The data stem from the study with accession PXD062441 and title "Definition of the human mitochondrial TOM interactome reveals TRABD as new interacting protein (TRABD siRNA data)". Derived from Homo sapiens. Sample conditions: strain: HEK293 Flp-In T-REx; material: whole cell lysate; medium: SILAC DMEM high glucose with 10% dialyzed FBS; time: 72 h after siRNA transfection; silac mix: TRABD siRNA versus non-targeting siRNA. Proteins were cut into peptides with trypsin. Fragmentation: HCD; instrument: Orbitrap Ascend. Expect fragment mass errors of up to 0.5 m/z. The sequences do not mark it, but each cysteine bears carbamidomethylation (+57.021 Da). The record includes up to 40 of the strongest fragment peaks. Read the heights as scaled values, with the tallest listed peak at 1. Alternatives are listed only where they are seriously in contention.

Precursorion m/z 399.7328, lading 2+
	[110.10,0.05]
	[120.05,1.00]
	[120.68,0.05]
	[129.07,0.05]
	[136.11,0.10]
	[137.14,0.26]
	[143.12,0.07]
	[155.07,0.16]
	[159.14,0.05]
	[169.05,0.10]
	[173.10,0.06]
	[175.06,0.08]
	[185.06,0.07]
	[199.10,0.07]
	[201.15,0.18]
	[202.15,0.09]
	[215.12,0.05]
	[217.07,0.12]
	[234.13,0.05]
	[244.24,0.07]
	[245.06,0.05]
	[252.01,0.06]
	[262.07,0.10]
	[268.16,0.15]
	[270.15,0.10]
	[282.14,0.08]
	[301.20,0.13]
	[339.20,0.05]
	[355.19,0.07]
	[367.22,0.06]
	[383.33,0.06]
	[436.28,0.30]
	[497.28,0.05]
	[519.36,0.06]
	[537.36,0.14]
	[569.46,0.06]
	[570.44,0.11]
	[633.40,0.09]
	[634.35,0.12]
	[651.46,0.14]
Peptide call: FNTPALK[Label:13C(6)15N(2)]
Match confidence: high, 99%
Other candidates: -
Chemical formula: C31[13C]6H59N7[15N]2O10 | Monoisotopic mass: 797.4527 Da | Mass error: -2.1 ppm | Explained intensity: 34% | Cleavages seen: 6 of 6 | Source protein: Tyrosine--tRNA ligase, cytoplasmic (YARS1, P54577) | Observed mass: 797.451 Da
Ion assignments: {"y1": 155.07, "y2": 268.16, "y3": 339.20, "y4": 436.28, "y5": 537.36, "y6": 651.46, "b2": 262.07, "y1-H2O": 137.14, "y5-H2O": 519.36, "y6-H2O": 633.40, "y6-NH3": 634.35, "a2": 234.13}